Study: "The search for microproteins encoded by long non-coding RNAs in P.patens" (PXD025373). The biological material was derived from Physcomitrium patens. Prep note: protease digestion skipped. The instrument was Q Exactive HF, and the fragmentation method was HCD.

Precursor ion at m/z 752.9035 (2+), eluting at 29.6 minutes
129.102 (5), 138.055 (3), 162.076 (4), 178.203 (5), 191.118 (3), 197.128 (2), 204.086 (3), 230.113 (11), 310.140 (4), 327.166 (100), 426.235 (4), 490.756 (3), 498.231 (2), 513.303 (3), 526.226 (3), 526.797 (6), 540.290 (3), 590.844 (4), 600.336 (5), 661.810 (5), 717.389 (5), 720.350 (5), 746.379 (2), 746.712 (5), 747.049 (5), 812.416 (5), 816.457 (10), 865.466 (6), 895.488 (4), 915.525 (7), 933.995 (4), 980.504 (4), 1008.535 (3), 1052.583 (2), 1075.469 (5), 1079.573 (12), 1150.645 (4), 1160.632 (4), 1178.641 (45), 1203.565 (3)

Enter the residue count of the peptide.
Peptide length = 15 residues.

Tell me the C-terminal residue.
Residue: asparagine (N).

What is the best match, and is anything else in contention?
VADKVSPDPAVVPPN
Posterior probability: 0.99

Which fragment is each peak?
- y2, 230.113
- y3, 327.166
- y4, 426.235
- b5, 513.303
- b6, 600.336
- b8, 812.416
- b10, 980.504
- b10(2+), 490.756
- b11, 1079.573
- b11(2+), 540.290
- b12, 1178.641
- y3-17, 310.140
- b12-18, 1160.632
- a12, 1150.645
- int. VP, 197.128

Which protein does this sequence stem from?
Chlorophyll a-b binding protein, chloroplastic (LOC112292747, A9SNV6), residues 37 to 51.

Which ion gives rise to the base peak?
The ion at m/z 327.166 is y3, corresponding to the last 3 residues (PPN), charge 1+.